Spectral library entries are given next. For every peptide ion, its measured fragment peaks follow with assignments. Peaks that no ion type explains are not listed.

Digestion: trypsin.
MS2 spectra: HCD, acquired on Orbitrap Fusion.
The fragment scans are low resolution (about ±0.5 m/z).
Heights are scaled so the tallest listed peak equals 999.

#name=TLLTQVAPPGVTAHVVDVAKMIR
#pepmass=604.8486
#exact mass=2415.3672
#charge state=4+
#mz | Int. | label
175.1 | 81 | y(1)
187.1 | 403 | a(2)
215.1 | 392 | b(2)
328.2 | 81 | b(3)
359.2 | 54 | y(6)^2+
429.3 | 63 | b(4)
531.9 | 177 | y(15)^3+
564.1 | 999 | y(16)^3+
618.4 | 56 | y(5)
656.4 | 56 | b(6)
670.5 | 95 | y(12)^2+
717.4 | 62 | y(6)
748.5 | 91 | y(14)^2+ or b(22)^3+
797.1 | 675 | y(15)^2+
832.3 | 74 | y(7)
836.6 | 40 | y(16)-H2O^2+
845.6 | 869 | y(16)^2+
881.1 | 243 | y(17)^2+
930.5 | 111 | y(18)^2+
931.4 | 116 | y(8)
932.5 | 36 | y(8) M+1
1030.6 | 45 | y(9)
1031.5 | 27 | y(9) M+1
1167.5 | 41 | y(10)
1168.5 | 27 | y(10) M+1
1238.6 | 19 | y(11)
1339.7 | 24 | y(12)
1592.8 | 17 | y(15)
END
How sure: 99%

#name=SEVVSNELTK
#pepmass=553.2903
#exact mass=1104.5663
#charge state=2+
#mz | Int. | label
129.0 | 343 | y(1)-H2O
147.0 | 124 | y(1)
189.1 | 577 | a(2)
217.1 | 999 | b(2)
248.2 | 100 | y(2)
316.1 | 303 | b(3)
361.2 | 88 | y(3)
397.2 | 33 | b(4)-H2O
544.4 | 103 | parent-H2O^2+
604.2 | 90 | y(5)
691.3 | 621 | y(6)
692.3 | 249 | y(6) M+1
772.4 | 58 | y(7)-H2O
790.3 | 674 | y(7)
791.4 | 213 | y(7) M+1
871.5 | 66 | y(8)-H2O
889.4 | 565 | y(8)
890.4 | 203 | y(8) M+1
1000.5 | 13 | y(9)-H2O
END
How sure: 99%

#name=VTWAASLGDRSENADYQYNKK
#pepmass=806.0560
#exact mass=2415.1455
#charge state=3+
#mz | Int. | label
129.1 | 242 | y(1)-H2O
136.1 | 73 | Imm-Y
159.0 | 541 | Imm-W
173.1 | 203 | a(2)
201.1 | 179 | b(2)
258.2 | 115 | y(2)-NH3
359.1 | 78 | a(3)
369.2 | 193 | b(3)-H2O
370.0 | 47 | b(3)-H2O M+1
387.1 | 59 | b(3)
389.2 | 68 | y(3)
422.3 | 33 | y(6)^2+
430.2 | 67 | a(4)
440.1 | 61 | b(4)-H2O
458.2 | 61 | b(4)
501.3 | 31 | a(5)
511.3 | 42 | b(5)-H2O
552.3 | 93 | y(4)
739.5 | 93 | y(19)^3+
844.5 | 375 | y(14)^2+
900.8 | 94 | y(15)^2+
944.6 | 496 | y(16)^2+
958.3 | 85 | y(7)
971.2 | 108 | y(17)-H2O^2+
980.1 | 915 | y(17)^2+
1006.7 | 125 | y(18)-H2O^2+
1015.6 | 999 | y(18)^2+
1099.7 | 73 | y(19)-H2O^2+
1108.7 | 744 | y(19)^2+
1144.6 | 48 | b(11)
1159.2 | 164 | y(20)^2+
END
How sure: 99%